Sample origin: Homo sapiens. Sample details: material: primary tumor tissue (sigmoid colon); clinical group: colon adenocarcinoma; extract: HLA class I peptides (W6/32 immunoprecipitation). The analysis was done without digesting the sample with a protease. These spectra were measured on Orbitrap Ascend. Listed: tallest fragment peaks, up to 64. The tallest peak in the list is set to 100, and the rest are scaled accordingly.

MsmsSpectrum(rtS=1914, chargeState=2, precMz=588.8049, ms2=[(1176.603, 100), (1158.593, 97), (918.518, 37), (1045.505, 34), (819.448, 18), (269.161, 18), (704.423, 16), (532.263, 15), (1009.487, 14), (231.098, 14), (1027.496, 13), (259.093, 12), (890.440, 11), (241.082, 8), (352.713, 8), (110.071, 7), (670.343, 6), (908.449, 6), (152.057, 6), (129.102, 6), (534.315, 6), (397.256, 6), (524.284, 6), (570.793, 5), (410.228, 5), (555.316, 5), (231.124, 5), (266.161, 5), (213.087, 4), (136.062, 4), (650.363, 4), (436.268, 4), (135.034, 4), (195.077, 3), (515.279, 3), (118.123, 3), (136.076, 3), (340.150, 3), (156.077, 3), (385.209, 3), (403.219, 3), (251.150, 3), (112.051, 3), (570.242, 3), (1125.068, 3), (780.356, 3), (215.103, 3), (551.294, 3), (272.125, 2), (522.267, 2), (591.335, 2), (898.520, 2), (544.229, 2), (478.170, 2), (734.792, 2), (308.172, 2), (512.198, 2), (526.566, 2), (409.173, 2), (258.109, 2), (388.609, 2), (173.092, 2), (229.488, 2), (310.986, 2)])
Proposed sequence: EEVDGLHKHL [very high, 99%]
Modifications: none; Formula: C51H81N15O17; Calculated monoisotopic mass: 1175.5935 Da; Bond coverage: 8 of 9; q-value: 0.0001; Neutral mass: 1175.595 Da
Explained peaks: y2 +HL 269.161 | y3 +K 397.256 | y4 +H 534.315 | y6 +GL 704.423 | y6^2+ 352.713 | y7 +D 819.448 | y7^2+ 410.228 | y8 +V 918.518 | y9^2+ +E 524.284 | b2 +EE 259.093 | b7 780.356 | b8 +K 908.449 | b9 +H 1045.505 | y2-H2O 251.150 | y9-H2O^2+ 515.279 | b2-H2O 241.082 | b3-H2O 340.150 | b5-H2O 512.198 | b8-H2O 890.440 | b9-H2O 1027.496 | a2 231.098 | parent 1176.603 | VD internal 215.103 | HK internal 266.161 | VDG internal 272.125 | GLH internal 308.172 | VDGL internal 385.209 | HKH internal 403.219 | GLHK internal 436.268 | immonium H 110.071